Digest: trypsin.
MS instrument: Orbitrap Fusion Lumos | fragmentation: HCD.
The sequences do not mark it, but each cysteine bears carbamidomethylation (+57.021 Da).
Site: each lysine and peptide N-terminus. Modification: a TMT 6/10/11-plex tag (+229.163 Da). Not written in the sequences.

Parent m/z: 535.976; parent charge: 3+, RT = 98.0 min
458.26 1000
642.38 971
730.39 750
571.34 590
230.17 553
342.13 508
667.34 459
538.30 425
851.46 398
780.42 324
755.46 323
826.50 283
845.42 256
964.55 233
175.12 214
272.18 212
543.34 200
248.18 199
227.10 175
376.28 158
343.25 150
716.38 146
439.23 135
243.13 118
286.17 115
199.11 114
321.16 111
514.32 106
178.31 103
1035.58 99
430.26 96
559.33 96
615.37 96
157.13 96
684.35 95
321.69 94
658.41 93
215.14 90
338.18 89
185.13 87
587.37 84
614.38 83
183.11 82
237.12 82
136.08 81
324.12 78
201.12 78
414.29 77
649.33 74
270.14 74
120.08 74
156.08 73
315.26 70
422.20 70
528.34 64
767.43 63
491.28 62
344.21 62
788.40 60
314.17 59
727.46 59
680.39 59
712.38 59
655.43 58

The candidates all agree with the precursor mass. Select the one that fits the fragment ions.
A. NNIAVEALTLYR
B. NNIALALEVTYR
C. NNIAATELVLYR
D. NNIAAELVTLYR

Candidate B: NNIALALEVTYR. The counts of b and y ions that match are 8 for A, 15 for B, 8 for C and 8 for D.

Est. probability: 99%
Ion assignments:
immonium Y 136.08
int IA-28 157.13
y1 175.12
int VT-18 183.11
int IA 185.13
int VT 201.12
int LE-28 215.14
tag ion 230.17
int LE 243.13
int ALE 314.17
y2-17 321.16
y2 338.18
b1 344.21
y3-17 422.20
a2 430.26
y3 439.23
b2 458.26
y4 538.30
a3 543.34
b3 571.34
a4 614.38
b4 642.38
y5-18 649.33
y5 667.34
a5 727.46
b5 755.46
y6 780.42
b6 826.50
y7 851.46
y8 964.55
y9 1035.58